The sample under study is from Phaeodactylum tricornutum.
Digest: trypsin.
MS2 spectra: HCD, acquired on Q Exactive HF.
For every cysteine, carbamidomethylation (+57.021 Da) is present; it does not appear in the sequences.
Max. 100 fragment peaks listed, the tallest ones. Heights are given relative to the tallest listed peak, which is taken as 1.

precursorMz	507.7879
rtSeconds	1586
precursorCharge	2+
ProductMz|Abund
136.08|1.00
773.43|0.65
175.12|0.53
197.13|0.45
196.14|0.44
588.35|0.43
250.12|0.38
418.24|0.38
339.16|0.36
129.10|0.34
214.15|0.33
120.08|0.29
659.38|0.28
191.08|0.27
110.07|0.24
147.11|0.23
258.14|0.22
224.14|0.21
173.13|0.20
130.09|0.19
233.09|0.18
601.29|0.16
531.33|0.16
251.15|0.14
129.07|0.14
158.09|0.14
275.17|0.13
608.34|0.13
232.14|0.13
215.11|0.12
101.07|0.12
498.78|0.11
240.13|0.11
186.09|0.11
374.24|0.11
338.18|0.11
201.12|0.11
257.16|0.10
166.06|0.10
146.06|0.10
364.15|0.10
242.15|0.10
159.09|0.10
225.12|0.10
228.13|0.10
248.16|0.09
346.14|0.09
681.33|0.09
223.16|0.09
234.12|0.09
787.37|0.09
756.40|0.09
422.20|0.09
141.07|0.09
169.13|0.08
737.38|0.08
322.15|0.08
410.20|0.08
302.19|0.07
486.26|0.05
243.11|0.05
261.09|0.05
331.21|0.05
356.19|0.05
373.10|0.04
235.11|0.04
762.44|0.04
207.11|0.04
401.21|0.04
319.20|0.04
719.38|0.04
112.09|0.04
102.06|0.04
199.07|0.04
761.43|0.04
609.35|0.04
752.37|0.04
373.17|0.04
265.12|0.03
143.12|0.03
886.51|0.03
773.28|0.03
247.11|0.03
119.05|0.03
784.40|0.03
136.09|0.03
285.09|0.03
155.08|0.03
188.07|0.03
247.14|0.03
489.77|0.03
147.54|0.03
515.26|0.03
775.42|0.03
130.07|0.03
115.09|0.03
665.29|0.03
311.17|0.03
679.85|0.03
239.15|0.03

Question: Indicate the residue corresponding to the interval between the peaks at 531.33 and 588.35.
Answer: Subtraction gives 57.02, which matches the residue mass of glycine (G) (57.02).

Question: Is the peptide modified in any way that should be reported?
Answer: No.

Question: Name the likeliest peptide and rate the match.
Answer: {"QLNAGISVGR": "99%"}

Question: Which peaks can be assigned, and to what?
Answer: {"175.12": "y1+", "232.14": "y2+", "331.21": "y3+", "418.24": "y4+", "531.33": "y5+", "588.35": "y6+", "659.38": "y7+", "773.43": "y8+", "886.51": "y9+", "242.15": "b2+", "356.19": "b3+", "158.09": "y1-NH3+", "215.11": "y2-NH3+", "401.21": "y4-NH3+", "257.16": "y5-H2O++", "756.40": "y8-NH3+", "224.14": "b2-H2O+", "225.12": "b2-NH3+", "338.18": "b3-H2O+", "339.16": "b3-NH3+", "410.20": "b4-NH3+", "101.07": "a1+", "214.15": "a2+", "498.78": "precursor-H2O++", "240.13": "internal-GIS-H2O", "243.11": "internal-NAG", "258.14": "internal-GIS", "112.09": "Imm-R-NH3"}

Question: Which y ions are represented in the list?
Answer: y1, y2, y3, y4, y5, y6, y7, y8 and y9.